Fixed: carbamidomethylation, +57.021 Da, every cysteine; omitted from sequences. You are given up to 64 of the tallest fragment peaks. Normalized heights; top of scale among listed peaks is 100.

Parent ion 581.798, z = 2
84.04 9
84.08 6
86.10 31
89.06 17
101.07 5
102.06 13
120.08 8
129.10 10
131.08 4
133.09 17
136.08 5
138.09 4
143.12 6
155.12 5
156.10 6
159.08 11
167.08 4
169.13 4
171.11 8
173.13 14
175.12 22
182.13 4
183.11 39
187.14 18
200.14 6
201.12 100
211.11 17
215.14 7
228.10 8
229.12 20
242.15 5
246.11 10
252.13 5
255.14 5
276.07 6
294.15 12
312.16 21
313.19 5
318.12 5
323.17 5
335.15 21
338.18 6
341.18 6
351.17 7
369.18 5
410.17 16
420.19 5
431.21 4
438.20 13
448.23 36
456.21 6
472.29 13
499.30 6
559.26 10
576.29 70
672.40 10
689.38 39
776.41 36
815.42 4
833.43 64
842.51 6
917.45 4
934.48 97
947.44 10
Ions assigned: 175.12 (y1+ +R), 335.15 (y2+ +C), 448.23 (y3+ +L), 576.29 (y4+ +Q), 689.38 (y5+ +I), 776.41 (y6+ +S), 833.43 (y7+ +G), 934.48 (y8+ +T), 229.12 (b2+ +EV), 318.12 (y2-NH3+), 431.21 (y3-NH3+), 559.26 (y4-NH3+), 815.42 (y7-H2O+), 917.45 (y8-NH3+), 211.11 (b2-H2O+), 312.16 (b3-H2O+), 369.18 (b4-H2O+), 456.21 (b5-H2O+), 102.06 (a1+), 201.12 (a2+), 131.08 (internal TG-CO), 159.08 (internal TG), 228.10 (internal TGS-H2O), 242.15 (internal IQ), 246.11 (internal TGS), 84.04 (imm. E-H2O), 86.10 (imm. L/I), 101.07 (imm. Q)
Proposed peptide: EVTGSIQLCR, 99%
Formula: C47H83N15O17S | Calculated mass: 1161.5812 Da | Matched intensity: 68% | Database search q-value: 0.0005

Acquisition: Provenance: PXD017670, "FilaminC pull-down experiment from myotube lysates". The study covers Homo sapiens and Mus musculus. C2 myotube lysate incubated with Ni-NTA beads carrying His-tagged FLNc d1-3 or d18-21; elution in Laemmli buffer, SDS-PAGE, one band per lane, in-gel tryptic digest; nano-LC (µPAC C18, 1 h gradient) on Q Exactive Plus, HCD. Experimental condition: strain: C2 myotubes; material: myotube lysate pull-down eluate (gel band). Enzyme: trypsin. Note that fragments of known charge are reported as if singly charged.